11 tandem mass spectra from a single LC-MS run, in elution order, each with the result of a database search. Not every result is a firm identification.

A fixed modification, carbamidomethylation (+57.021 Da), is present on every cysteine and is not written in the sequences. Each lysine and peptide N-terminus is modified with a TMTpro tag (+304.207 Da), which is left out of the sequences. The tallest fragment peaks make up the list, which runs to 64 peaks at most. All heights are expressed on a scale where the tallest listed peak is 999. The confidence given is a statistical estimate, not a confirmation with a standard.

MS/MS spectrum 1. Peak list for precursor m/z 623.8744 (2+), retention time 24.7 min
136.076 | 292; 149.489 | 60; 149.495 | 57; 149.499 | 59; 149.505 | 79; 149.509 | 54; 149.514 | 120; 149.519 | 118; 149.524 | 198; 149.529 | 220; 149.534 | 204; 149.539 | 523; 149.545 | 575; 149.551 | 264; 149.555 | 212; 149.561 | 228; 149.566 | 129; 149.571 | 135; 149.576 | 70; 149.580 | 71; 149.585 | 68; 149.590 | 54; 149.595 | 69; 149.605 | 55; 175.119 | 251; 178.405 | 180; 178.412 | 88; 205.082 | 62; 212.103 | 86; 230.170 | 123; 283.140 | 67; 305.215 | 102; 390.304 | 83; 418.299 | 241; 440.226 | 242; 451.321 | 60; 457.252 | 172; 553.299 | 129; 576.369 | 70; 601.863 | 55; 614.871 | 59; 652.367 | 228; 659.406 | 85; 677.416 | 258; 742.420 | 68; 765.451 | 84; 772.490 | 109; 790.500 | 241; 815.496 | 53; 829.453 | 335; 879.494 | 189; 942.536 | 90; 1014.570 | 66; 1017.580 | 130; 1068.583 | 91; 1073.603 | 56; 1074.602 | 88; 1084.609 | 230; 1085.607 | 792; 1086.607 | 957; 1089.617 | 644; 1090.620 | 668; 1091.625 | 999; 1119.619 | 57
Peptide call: LSATIPNAR
How sure: high, 99%
Monoisotopic mass: 1245.7366 Da; Protein match: Exosome RNA helicase MTR4 (MTREX, P42285); Residues: 282-290
What each peak is:
175.119 → y1
305.215 → whole tag
390.304 → a1
418.299 → b1
440.226 → y4-NH3
457.252 → y4
576.369 → b3
614.871 → precursor-H2O++
659.406 → b4-H2O
677.416 → b4
742.420 → y7
772.490 → b5-H2O
790.500 → b5
829.453 → y8

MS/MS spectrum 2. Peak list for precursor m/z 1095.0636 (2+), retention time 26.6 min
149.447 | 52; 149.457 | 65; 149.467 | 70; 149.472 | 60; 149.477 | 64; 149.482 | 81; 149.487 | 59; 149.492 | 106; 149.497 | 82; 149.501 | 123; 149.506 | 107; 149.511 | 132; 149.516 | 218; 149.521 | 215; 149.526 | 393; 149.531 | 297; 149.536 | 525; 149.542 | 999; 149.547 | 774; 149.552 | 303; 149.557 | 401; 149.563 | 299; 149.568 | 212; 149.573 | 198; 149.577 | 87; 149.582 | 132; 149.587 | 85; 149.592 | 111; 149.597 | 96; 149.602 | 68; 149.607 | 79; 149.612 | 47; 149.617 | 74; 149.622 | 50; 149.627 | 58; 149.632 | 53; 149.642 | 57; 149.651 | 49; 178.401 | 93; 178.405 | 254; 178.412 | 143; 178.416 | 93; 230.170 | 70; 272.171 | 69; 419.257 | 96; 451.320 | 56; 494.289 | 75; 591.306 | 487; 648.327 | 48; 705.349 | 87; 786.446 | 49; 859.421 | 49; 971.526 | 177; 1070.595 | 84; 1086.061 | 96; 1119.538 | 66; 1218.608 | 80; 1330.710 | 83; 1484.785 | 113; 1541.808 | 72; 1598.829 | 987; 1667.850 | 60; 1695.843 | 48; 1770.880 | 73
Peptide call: NGN[Deamidated]GGPGPYVGQAGTATLPR
How sure: fairly high, 85%
Monoisotopic mass: 2188.1197 Da; Protein match: Catenin delta-1 (CTNND1, O60716); Residues: 185-204
What each peak is:
272.171 → y2
419.257 → b1
591.306 → b3
648.327 → b4
705.349 → b5
786.446 → y8
859.421 → b7
971.526 → y10
1070.595 → y11
1086.061 → precursor-H2O++
1119.538 → b9
1218.608 → b10
1330.710 → y13
1484.785 → y15
1541.808 → y16
1598.829 → y17
1695.843 → y18-H2O
1770.880 → y19

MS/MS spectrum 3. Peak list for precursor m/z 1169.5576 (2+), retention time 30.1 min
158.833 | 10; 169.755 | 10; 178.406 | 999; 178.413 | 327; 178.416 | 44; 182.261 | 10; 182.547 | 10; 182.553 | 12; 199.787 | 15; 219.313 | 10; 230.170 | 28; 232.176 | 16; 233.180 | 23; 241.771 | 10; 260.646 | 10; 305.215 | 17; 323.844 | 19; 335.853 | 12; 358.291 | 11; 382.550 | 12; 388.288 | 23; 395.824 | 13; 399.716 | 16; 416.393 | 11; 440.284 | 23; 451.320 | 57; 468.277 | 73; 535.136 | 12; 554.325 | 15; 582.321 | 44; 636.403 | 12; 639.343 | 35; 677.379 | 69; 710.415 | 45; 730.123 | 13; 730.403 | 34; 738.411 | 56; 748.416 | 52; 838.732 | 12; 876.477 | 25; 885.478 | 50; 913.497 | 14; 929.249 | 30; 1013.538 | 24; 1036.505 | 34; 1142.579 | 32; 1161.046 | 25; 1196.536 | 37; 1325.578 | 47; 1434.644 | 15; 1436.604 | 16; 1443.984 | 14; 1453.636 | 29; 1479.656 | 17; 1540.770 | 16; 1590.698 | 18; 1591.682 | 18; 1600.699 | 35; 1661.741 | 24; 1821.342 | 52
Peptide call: YNGVFQECCQAED[Dehydrated]K
How sure: low, 55%
Alternative assignments: YNGVFQECCQAE[Dehydrated]DK [very low, 30%]
Localization is not certain.
Protein match: Albumin (ALB, P02769); Residues: 184-197
What each peak is under the best match:
305.215 → whole tag
440.284 → a1
451.320 → y1
468.277 → b1
554.325 → a2
582.321 → b2
639.343 → b3
677.379 → y3
710.415 → a4
730.403 → y4-H2O
738.411 → b4
748.416 → y4
876.477 → y5
885.478 → b5
1013.538 → b6
1036.505 → y6
1142.579 → b7
1161.046 → precursor-NH3++
1196.536 → y7
1325.578 → y8
1436.604 → y9-NH3
1453.636 → y9
1590.698 → b10
1600.699 → y10
1661.741 → b11

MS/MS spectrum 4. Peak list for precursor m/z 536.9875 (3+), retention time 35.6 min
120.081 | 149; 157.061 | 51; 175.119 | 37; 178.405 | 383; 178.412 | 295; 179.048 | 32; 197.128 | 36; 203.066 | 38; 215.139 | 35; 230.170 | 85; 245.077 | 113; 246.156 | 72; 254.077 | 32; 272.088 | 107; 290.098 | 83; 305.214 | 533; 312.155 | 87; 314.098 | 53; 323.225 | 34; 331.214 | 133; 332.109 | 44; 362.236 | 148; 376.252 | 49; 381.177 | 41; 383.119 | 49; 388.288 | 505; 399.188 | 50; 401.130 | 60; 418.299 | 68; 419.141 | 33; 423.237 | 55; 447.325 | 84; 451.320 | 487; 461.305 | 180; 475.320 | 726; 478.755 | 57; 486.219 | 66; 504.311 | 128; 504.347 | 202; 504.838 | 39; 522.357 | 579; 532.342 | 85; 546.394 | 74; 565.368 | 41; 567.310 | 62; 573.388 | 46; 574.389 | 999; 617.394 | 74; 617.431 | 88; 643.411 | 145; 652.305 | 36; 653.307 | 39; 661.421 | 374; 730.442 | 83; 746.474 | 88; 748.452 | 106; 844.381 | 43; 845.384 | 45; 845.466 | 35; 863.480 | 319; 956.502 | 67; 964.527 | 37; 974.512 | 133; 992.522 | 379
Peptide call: unassigned

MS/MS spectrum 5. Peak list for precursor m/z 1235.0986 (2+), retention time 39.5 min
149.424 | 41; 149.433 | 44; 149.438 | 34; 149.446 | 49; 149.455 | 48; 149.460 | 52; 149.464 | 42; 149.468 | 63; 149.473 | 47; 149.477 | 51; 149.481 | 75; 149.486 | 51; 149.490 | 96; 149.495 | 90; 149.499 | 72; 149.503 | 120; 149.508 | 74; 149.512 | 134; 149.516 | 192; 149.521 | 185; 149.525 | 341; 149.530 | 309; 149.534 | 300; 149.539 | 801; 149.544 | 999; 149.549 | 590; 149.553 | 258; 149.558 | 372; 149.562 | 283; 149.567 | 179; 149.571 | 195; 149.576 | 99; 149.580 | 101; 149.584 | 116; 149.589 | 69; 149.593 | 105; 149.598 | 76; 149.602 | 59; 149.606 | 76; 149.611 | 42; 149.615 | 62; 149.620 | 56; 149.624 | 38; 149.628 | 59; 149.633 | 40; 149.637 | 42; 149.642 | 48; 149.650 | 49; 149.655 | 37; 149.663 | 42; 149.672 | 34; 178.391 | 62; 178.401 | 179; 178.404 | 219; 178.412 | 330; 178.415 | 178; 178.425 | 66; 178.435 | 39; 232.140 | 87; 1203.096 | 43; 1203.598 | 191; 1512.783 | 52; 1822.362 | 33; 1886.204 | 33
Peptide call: SM[Oxidation]VCCPVNENAAALVVSDGR
How sure: low, 55%
What each peak is:
232.140 → y2
1203.096 → precursor-CH4SO++

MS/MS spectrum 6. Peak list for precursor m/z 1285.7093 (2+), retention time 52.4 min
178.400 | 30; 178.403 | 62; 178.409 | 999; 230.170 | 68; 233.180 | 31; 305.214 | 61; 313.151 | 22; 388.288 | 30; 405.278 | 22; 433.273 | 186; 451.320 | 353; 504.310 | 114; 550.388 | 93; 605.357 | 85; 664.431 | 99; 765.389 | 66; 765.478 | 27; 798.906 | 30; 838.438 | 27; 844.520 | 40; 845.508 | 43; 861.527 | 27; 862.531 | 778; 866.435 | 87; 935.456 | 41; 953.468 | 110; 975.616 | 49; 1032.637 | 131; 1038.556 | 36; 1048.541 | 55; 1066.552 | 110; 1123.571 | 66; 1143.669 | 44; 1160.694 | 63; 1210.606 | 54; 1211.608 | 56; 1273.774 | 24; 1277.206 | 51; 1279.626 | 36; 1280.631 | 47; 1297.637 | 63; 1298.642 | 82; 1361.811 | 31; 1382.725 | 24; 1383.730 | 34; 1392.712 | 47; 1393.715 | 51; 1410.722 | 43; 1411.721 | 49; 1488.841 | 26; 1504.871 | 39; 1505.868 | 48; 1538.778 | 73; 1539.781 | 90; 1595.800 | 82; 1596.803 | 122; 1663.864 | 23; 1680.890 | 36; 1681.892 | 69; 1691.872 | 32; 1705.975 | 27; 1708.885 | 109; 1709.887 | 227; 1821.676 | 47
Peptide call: QATCTSLGSSIQGLPTNVK
How sure: high, 99%
Monoisotopic mass: 2569.4031 Da; Protein match: Perilipin-3 (PLIN3, O60664); Residues: 338-356
What each peak is:
305.214 → whole tag
313.151 → int PTN
405.278 → a1
433.273 → b1
451.320 → y1
504.310 → b2
550.388 → y2
605.357 → b3
664.431 → y3
765.389 → b4
765.478 → y4
838.438 → a5
844.520 → y5-H2O
845.508 → y5-NH3
862.531 → y5
866.435 → b5
935.456 → b6-H2O
953.468 → b6
975.616 → y6
1032.637 → y7
1038.556 → a7
1048.541 → b7-H2O
1066.552 → b7
1123.571 → b8
1143.669 → y8-NH3
1160.694 → y8
1210.606 → b9
1211.608 → b9 isotope
1273.774 → y9
1277.206 → precursor-NH3++
1279.626 → b10-H2O
1280.631 → b10-H2O isotope
1297.637 → b10
1298.642 → b10 isotope
1382.725 → a11
1383.730 → a11 isotope
1392.712 → b11-H2O
1393.715 → b11-H2O isotope
1410.722 → b11
1411.721 → b11 isotope
1504.871 → y12
1505.868 → y12 isotope
1538.778 → b12
1539.781 → b12 isotope
1595.800 → b13
1596.803 → b13 isotope
1680.890 → a14
1681.892 → a14 isotope
1691.872 → b14-NH3
1708.885 → b14

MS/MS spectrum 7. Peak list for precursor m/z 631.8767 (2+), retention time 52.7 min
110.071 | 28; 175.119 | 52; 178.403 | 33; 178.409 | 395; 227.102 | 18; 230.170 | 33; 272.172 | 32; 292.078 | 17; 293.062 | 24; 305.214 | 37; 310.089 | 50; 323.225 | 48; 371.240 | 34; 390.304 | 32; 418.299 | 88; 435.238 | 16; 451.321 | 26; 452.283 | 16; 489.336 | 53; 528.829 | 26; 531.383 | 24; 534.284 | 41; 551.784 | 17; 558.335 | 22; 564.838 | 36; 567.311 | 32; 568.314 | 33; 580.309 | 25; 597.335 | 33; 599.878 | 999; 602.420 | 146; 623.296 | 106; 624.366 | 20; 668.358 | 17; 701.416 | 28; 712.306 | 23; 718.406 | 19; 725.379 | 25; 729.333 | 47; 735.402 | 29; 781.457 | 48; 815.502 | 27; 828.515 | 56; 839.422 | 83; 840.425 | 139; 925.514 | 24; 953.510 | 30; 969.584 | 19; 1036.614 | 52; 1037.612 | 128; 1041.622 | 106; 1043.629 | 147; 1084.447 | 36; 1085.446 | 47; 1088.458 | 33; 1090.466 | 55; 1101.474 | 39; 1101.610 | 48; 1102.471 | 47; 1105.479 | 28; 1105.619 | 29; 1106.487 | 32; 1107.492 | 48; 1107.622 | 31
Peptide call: LAIPELM[Oxidation]R
How sure: low, 50%
What each peak is:
175.119 → y1
305.214 → whole tag
371.240 → y3-CH4SO
390.304 → a1
418.299 → b1
435.238 → y3
489.336 → b2
597.335 → y5-CH4SO
599.878 → precursor-CH4SO++
602.420 → b3
781.457 → y7-CH4SO
828.515 → b5

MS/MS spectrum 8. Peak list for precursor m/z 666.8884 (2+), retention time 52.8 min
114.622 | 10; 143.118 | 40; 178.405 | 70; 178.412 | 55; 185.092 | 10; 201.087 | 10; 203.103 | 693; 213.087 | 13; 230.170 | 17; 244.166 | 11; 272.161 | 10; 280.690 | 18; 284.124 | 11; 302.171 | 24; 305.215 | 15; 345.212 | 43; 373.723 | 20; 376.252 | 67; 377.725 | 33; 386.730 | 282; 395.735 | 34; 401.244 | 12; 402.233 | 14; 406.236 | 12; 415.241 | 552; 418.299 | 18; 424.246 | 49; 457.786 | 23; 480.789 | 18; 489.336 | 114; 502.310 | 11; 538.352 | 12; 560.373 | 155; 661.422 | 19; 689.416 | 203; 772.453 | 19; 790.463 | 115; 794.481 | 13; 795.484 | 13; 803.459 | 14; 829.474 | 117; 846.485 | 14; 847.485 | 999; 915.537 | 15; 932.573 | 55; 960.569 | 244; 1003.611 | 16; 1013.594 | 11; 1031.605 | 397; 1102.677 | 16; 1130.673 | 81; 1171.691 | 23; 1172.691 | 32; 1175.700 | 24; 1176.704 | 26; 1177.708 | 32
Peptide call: ALAETGIAVPS
How sure: high, 99%
Monoisotopic mass: 1331.7621 Da; Protein match: Arginine/serine-rich coiled-coil protein 2 (RSRC2, Q7L4I2); Residues: 306-316
What each peak is:
185.092 → y2-H2O
201.087 → int AE
203.103 → y2
272.161 → int TGI
302.171 → y3
305.215 → whole tag
376.252 → b1
489.336 → b2
560.373 → b3
661.422 → a4
689.416 → b4
772.453 → b5-H2O
790.463 → b5
829.474 → b6-H2O
847.485 → b6
932.573 → a7
960.569 → b7
1003.611 → a8
1013.594 → b8-H2O
1031.605 → b8
1102.677 → a9
1130.673 → b9

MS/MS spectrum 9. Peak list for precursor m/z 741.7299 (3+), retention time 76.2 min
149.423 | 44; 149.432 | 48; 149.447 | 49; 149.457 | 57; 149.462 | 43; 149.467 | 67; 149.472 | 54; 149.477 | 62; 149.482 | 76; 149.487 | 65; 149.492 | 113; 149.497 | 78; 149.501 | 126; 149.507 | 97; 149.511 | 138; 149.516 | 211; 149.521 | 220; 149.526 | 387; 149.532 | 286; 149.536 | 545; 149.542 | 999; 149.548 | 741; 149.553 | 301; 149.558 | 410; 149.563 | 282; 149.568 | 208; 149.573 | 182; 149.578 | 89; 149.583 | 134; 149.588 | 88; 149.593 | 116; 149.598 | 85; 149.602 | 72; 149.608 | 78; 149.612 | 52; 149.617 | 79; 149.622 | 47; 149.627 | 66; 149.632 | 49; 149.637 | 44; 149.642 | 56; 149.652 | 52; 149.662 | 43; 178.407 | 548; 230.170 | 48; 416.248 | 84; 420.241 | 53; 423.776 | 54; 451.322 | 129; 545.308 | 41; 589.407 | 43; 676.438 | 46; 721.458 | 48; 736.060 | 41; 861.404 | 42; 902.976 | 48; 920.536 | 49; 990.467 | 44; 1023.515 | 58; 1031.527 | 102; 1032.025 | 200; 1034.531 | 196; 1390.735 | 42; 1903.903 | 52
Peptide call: DNWISVDSVTSEIK plus a sodium ion in place of a proton (+21.982 Da), site not determined
How sure: very low, 15%
Alternative assignments: DRQQNDQNRPSEK [very low, 10%]
More than one sequence is compatible with the scan.
What each peak is under the best match:
420.241 → b1
451.322 → y1
545.308 → y7++
736.060 → precursor-NH3+++
1390.735 → y10

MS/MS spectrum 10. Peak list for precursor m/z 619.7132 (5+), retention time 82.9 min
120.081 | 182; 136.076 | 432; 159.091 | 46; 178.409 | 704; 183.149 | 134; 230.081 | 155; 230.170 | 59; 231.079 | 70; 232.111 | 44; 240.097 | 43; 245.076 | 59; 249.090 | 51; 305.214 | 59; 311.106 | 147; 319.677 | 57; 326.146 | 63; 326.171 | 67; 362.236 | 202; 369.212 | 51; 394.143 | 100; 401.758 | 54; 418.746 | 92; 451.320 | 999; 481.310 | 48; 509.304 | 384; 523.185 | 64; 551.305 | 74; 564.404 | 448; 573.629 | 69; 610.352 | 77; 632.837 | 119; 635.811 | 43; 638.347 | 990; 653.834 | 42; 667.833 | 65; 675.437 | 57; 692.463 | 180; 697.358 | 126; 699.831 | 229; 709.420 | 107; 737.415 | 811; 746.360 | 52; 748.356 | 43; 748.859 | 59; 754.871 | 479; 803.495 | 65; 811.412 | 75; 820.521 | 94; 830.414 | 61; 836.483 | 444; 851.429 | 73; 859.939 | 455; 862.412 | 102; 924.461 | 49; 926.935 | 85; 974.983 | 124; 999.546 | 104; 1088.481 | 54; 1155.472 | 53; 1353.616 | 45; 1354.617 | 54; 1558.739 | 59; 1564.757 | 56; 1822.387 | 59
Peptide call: not identified

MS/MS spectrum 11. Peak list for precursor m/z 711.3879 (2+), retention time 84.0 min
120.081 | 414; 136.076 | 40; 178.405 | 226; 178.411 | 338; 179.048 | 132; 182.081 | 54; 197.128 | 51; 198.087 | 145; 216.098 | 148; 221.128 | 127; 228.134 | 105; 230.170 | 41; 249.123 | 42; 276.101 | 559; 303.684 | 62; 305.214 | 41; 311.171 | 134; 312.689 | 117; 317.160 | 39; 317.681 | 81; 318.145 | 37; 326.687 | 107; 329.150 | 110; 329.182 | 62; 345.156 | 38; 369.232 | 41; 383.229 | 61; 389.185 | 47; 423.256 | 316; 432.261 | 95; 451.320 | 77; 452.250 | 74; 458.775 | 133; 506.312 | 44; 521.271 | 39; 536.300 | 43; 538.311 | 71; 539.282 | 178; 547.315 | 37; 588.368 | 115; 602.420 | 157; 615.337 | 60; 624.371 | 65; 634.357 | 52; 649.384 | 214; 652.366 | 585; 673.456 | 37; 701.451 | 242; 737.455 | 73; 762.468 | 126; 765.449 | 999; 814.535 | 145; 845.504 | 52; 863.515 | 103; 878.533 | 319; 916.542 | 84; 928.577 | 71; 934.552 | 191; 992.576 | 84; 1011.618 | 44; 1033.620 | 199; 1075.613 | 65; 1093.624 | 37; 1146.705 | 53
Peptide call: M[Oxidation]SLIINTFY
How sure: high, 99%
Monoisotopic mass: 1420.7597 Da
What each peak is:
120.081 → imm F
136.076 → imm Y
182.081 → y1
305.214 → whole tag
311.171 → int INT-H2O
329.150 → y2
329.182 → int INT
452.250 → b1
521.271 → b2-H2O
539.282 → b2
588.368 → b3-CH4SO
624.371 → a3
634.357 → b3-H2O
652.366 → b3
701.451 → b4-CH4SO
737.455 → a4
765.449 → b4
814.535 → b5-CH4SO
878.533 → b5
928.577 → b6-CH4SO
992.576 → b6
1075.613 → b7-H2O
1093.624 → b7

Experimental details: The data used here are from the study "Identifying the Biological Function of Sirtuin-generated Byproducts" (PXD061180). The sample material stems from Homo sapiens. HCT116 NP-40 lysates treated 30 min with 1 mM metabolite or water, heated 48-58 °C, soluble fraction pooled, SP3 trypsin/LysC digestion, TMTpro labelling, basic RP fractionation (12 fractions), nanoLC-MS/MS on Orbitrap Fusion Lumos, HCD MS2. Conditions of this sample: strain: HCT116; material: cell lysate; extract: soluble fraction after 48-58 °C heat gradient; multiplexed treatments: water control, O-acetyl-ADP-ribose, ADP-ribose, nicotinamide, NAD, AMP (1 mM each). The digesting enzyme was trypsin. MS/MS on Orbitrap Fusion Lumos, fragmentation by HCD.